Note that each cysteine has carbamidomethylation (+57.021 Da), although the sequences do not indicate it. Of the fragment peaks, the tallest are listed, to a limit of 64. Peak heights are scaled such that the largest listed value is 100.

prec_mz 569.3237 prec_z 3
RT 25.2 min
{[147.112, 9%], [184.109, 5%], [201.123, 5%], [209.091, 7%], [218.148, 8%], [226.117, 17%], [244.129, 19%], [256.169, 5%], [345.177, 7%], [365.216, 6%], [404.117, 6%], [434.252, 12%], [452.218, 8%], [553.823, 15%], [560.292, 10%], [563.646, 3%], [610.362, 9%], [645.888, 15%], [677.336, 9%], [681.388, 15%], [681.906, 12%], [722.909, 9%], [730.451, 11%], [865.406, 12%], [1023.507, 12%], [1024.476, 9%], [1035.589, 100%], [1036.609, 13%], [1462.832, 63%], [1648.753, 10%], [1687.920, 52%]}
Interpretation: DKTAALAPAHNTALLAK - 99%
Formula: C75H128N22O23 | Calculated monoisotopic mass: 1704.9523 Da | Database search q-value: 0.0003 | Neutral mass: 1704.949 Da
Peaks accounted for:
* 1035.589 = y10
* 1462.832 = y15
* 244.129 = b2
* 226.117 = b2-H2O
* 681.388 = y14++
* 645.888 = y13++
* 553.823 = y11++
* 434.252 = y8++
* 730.451 = y7
* 610.362 = y12++
* 722.909 = y15-H2O++
* 147.112 = y1
* 218.148 = y2
* 345.177 = b3
* 201.123 = y2-NH3
* 563.646 = p-NH3+++

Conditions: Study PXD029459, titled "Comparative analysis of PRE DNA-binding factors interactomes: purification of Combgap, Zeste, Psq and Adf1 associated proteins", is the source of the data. The biological material was derived from Drosophila melanogaster. Recorded for this sample: strain: S2 cells; material: nuclear extract; extract: immunoprecipitation eluate. Protease for the digest: trypsin. MS/MS acquired on Orbitrap Fusion Lumos.